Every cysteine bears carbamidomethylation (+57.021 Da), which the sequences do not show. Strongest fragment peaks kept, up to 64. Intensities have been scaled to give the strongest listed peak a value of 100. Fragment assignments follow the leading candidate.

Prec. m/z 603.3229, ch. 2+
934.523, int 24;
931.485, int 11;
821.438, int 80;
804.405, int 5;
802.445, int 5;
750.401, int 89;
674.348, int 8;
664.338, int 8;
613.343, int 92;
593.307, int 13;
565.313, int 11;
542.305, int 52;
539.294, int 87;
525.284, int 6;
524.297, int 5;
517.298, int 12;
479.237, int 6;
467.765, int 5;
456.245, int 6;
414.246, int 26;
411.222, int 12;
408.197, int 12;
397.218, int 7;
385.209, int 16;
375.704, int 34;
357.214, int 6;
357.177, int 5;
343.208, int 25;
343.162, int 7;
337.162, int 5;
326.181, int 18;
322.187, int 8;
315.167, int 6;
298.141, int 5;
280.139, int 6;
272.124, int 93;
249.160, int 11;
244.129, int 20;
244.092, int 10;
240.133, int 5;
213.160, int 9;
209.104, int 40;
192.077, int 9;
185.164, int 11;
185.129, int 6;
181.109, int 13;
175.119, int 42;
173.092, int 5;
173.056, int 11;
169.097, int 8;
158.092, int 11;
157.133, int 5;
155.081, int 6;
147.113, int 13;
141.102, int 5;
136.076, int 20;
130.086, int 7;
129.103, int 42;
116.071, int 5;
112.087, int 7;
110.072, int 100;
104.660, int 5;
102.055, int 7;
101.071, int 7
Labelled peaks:
101.071 imm. Q
110.072 imm. H
112.087 imm. R-NH3
141.102 AP-CO internal
157.133 LA-CO internal
158.092 y1-NH3
169.097 AP internal
173.056 b2
175.119 y1
181.109 AH-CO internal
185.129 LA internal
185.164 VL-CO internal
209.104 AH internal
213.160 VL internal
240.133 APA internal
244.129 a3
272.124 b3
280.139 AHA internal
322.187 LAH internal
326.181 y3-NH3
337.162 HAQ internal
343.208 y3
357.214 a4
375.704 y7++
385.209 b4
397.218 y4-NH3
408.197 AHAQ internal
411.222 y8++
414.246 y4
456.245 b5
467.765 y9++
517.298 y10++
525.284 y5-NH3
542.305 y5
565.313 a6
593.307 b6
613.343 y6
664.338 b7
750.401 y7
804.405 y8-NH3
821.438 y8
934.523 y9
Matches:
* GDVLAHAQAPAR: 99%
Calculated monoisotopic mass: 1204.6313 Da
Precursor mass error: -0.0 ppm
Bonds covered: 9 of 11
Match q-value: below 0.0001
Taxon: Bordetella bronchiseptica
Measured neutral mass: 1204.631 Da
Order not shown by the fragments: G1-D2, P10-A11

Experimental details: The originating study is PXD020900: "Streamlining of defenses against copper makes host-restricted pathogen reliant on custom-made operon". In terms of species, the sample is from Bordetella bronchiseptica. The sample: material: cells; medium: Stainer-Scholte medium. Digestion: trypsin. Acquisition was done on Q Exactive.